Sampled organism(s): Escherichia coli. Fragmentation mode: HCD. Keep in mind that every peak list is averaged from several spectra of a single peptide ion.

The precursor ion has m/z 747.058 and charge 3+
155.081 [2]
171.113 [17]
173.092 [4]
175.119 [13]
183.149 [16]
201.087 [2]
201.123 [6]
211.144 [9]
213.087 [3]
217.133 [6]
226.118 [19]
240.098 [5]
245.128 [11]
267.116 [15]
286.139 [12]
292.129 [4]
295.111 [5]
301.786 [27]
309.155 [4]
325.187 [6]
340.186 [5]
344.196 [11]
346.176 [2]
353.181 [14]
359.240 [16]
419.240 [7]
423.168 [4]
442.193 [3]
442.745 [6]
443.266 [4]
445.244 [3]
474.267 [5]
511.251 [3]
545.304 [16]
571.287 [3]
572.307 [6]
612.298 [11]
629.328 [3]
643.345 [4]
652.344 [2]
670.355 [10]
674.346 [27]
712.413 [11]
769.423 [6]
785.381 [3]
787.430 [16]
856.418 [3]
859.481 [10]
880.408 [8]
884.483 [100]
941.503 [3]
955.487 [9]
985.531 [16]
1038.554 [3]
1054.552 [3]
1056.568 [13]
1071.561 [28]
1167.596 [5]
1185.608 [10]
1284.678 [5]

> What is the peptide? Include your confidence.
1) GLDPQTPFVVEATPLEADALR [confident, 99%]

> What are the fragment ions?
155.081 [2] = int AT-H2O
171.113 [17] = b2
173.092 [4] = int AT
175.119 [13] = y1
183.149 [16] = int PL-CO
201.087 [2] = int EA
201.123 [6] = unknown
211.144 [9] = int PL
213.087 [3] = int DP
217.133 [6] = int PF-CO
226.118 [19] = int PQ
240.098 [5] = unknown
245.128 [11] = int PF
267.116 [15] = unknown
286.139 [12] = b3
292.129 [4] = unknown
295.111 [5] = unknown
301.786 [27] = unknown
309.155 [4] = unknown
325.187 [6] = unknown
340.186 [5] = int PLE
344.196 [11] = int PFV
346.176 [2] = int TPF
353.181 [14] = unknown
359.240 [16] = y3
419.240 [7] = unknown
423.168 [4] = unknown
442.193 [3] = int DPQT
442.745 [6] = y8++
443.266 [4] = int PFVV
445.244 [3] = int TPFV
474.267 [5] = y4
511.251 [3] = b5
545.304 [16] = y5
571.287 [3] = int PQTPF
572.307 [6] = int PFVVE
612.298 [11] = b6
629.328 [3] = unknown
643.345 [4] = int PFVVEA
652.344 [2] = unknown
670.355 [10] = int PQTPFV
674.346 [27] = y6
712.413 [11] = unknown
769.423 [6] = y7-H2O
785.381 [3] = unknown
787.430 [16] = y7
856.418 [3] = b8
859.481 [10] = unknown
880.408 [8] = unknown
884.483 [100] = y8
941.503 [3] = unknown
955.487 [9] = b9
985.531 [16] = y9
1038.554 [3] = y10-H2O
1054.552 [3] = b10
1056.568 [13] = y10
1071.561 [28] = unknown
1167.596 [5] = y11-H2O
1185.608 [10] = y11
1284.678 [5] = y12